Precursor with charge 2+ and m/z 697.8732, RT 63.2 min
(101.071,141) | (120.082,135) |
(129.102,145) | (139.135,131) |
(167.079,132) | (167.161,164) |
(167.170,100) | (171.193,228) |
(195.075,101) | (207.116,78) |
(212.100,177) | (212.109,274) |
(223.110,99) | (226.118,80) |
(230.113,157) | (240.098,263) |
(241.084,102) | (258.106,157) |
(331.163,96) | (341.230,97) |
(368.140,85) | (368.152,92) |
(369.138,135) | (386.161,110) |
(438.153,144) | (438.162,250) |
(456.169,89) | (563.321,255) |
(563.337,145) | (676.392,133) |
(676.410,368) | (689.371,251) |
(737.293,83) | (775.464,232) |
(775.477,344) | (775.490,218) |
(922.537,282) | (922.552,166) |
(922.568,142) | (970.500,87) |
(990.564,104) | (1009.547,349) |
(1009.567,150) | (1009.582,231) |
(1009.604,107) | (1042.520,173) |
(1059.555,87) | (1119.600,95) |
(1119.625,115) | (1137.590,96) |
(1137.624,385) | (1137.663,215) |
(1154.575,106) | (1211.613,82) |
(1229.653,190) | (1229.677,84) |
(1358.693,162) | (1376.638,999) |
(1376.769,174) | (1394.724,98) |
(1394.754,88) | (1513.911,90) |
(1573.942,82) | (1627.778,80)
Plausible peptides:
* QEQSFVIRALGF (high)
Calculated mass: 1393.7354 Da
Precursor error: -2.5 ppm
Explained intensity: 38%
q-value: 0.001
Protein match: Integrin beta-2 (ITGB2, P05107)
Species: Homo sapiens
Precursor neutral mass: 1393.732 Da
Annotated peaks: 101.07 -> a1+, 120.08 -> immonium F, 223.11 -> y2+, 230.11 -> a2+, 240.10 -> b2-H2O+, 241.08 -> b2-NH3+, 258.11 -> b2+, 341.23 -> int. IRA, 368.15 -> b3-H2O+, 369.14 -> b3-NH3+, 386.16 -> b3+, 456.17 -> b4-NH3+, 563.34 -> y5+, 676.41 -> y6+, 689.37 -> p-NH3++, 775.48 -> y7+, 922.55 -> y8+, 970.50 -> b8-H2O+, 1009.58 -> y9+, 1042.52 -> b9-NH3+, 1059.56 -> b9+, 1119.63 -> y10-H2O+, 1137.62 -> y10+, 1229.65 -> b11+

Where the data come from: The biological material was derived from Homo sapiens. Sample details: strain: LCL 721.220; material: B-lymphoblast cell line; genotype: HLA-B*44:02 with tapasin; extract: MHC class I immunoaffinity purified peptides, acid eluted; fraction: 2. Enzyme field: none; sample not digested. Note that the instrument was TripleTOF 5600.